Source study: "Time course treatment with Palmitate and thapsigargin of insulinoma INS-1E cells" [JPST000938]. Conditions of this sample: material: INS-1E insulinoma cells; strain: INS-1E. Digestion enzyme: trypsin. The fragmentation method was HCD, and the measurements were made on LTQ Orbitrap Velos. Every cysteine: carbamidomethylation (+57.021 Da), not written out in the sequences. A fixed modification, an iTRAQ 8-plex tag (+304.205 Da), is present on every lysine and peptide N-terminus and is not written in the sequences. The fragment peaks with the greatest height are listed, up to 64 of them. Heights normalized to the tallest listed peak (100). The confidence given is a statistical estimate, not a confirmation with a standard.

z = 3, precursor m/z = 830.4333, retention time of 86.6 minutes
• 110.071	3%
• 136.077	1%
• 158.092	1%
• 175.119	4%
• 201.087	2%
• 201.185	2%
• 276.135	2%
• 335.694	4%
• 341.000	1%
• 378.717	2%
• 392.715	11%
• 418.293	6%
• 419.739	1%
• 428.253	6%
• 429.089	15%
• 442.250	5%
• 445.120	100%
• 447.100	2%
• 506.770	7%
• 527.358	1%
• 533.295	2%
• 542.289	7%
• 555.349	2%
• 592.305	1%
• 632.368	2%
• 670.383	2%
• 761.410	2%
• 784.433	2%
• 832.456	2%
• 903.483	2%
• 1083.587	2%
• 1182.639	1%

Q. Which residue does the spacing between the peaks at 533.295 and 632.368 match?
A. The gap equals 99.073 and corresponds to valine (V), which has a residue mass of 99.068.

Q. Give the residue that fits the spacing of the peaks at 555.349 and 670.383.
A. The spacing of 115.034 matches aspartate (D), whose residue mass is 115.027.

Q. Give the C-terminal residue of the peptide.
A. Arginine, R.

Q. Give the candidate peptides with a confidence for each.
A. LHDNVEAVFQEAAEVALSSR
Certainty: 0.99

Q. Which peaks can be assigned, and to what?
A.
b4++: 392.715
b7++: 542.289
b6++: 506.770
b1: 418.293
b5++: 442.250
b3++: 335.694
y1: 175.119
immonium H: 110.071
b4: 784.433
y6: 632.368
y9: 903.483
b3: 670.383
y8: 832.456
y5: 533.295
b7: 1083.587
y7: 761.410
b2: 555.349
b8: 1182.639
y1-NH3: 158.092
a2: 527.358

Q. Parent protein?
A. Ras homolog family member D (Rhod, A0A8I5ZY60, Rattus norvegicus), residues 176 to 195 (other genes whose proteins hold it: 1).

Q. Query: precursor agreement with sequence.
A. The mass error is -3.4 ppm, as the calculated m/z is 830.4361.